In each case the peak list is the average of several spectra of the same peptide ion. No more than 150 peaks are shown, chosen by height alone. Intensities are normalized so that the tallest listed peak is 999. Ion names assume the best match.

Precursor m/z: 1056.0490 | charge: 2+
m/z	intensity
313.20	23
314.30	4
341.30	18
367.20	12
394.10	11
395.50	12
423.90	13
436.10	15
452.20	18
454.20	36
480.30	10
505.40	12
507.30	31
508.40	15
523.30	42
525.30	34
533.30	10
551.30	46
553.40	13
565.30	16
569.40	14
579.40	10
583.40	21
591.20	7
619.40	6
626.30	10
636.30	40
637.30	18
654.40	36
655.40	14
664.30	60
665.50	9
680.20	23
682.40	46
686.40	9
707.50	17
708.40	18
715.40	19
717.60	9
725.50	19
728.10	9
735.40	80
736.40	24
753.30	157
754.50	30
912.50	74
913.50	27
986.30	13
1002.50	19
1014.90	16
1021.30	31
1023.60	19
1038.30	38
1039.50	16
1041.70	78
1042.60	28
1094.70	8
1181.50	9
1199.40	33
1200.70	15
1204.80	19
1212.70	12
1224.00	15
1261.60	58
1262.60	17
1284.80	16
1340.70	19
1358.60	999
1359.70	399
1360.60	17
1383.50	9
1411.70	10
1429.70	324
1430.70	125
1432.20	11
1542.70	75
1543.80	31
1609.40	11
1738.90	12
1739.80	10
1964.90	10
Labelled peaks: y12 (1358.60); y12 13C (1359.70); y13 (1429.70); b8 (753.30); y13 13C (1430.70); b8-H2O (735.40); y9 (1041.70); y14 (1542.70); y8 (912.50); b7-H2O (664.30); y11 (1261.60); b6-H2O (551.30); b7 (682.40); a7 (654.40); b12 (1199.40); y14 13C (1543.80); y9 13C (1042.60); y8 13C (913.50); b8-H2O 13C (736.40); y12 2+ (680.20); y11 13C (1262.60)
Top hit: E(-18.01)VSDGVIAPGYEPEALELLK
ID confidence: 0.99
Modified residues: cyclisation to pyroglutamate on E1
Bonds covered: 6 of 19
Source protein: Bifunctional purine biosynthesis protein ade10 (ade10, O74928)
Organism: Schizosaccharomyces pombe
Order taken from the database: E1-V6, G10-Y11, P13-K20

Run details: The biological material was derived from Schizosaccharomyces pombe. The technique used to fragment the peptides was CID. Fragment masses are of low resolution, good to about 0.5 m/z.